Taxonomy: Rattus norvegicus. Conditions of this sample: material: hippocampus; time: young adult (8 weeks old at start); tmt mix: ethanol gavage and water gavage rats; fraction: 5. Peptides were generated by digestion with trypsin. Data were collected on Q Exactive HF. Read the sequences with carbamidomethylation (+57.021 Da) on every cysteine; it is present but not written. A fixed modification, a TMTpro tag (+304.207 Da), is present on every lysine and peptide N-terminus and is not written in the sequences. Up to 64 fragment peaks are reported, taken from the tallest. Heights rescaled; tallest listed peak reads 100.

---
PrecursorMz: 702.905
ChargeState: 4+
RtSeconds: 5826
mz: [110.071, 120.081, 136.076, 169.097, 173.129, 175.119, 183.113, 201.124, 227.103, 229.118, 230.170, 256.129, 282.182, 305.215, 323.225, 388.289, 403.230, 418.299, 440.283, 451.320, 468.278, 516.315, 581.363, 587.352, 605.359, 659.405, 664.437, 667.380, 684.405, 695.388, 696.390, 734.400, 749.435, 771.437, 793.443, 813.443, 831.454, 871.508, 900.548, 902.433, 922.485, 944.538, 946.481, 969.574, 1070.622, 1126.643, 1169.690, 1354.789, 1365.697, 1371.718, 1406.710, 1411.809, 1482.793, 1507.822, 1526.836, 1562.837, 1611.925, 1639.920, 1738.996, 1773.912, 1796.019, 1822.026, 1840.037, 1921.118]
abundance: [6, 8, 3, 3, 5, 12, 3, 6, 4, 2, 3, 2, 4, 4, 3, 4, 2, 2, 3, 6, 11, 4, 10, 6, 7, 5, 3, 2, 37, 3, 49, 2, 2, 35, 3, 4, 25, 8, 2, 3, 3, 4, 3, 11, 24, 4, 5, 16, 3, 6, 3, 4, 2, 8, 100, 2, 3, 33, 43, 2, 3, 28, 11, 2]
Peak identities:
175.12,y1 +R
403.23,y3 +LD
516.32,y4 +L
587.35,y5 +A
684.41,y6 +P
771.44,y7 +S
969.57,y9 +VV
1070.62,y10 +T
1169.69,y11 +V
468.28,b1 +Y
581.36,b2 +I
696.39,b3 +D
793.44,b4 +P
922.49,b5 +E
1354.79,b6 +K
1411.81,b7 +G
1526.84,b8 +D
1639.92,b9 +I
1739.00,b10 +V
1840.04,b11 +T
667.38,y6-NH3
1822.03,b11-H2O
440.28,a1
1611.93,a9
169.10,int PA
173.13,int VT-CO
183.11,int VT-H2O
201.12,int VT
227.10,int PE
229.12,int ID
256.13,int SPA
282.18,int PAL
605.36,int KGD
659.41,int PEK
734.40,int EKGD
831.45,int PEKGD
944.54,int PEKGDI
136.08,imm Y
305.22,cleaved tag
Top hit: YIDPEKGDIVTVVSPALLDR
Probability: 0.99
Modifications: only the fixed ones
Formula: C115[13C]14H212N26[15N]4O38
Monoisotopic mass: 2807.5930 Da
Matched intensity: 85%
Backbone bonds with an ion: 17 of 19
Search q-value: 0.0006
Cleavage: one end was not made by the enzyme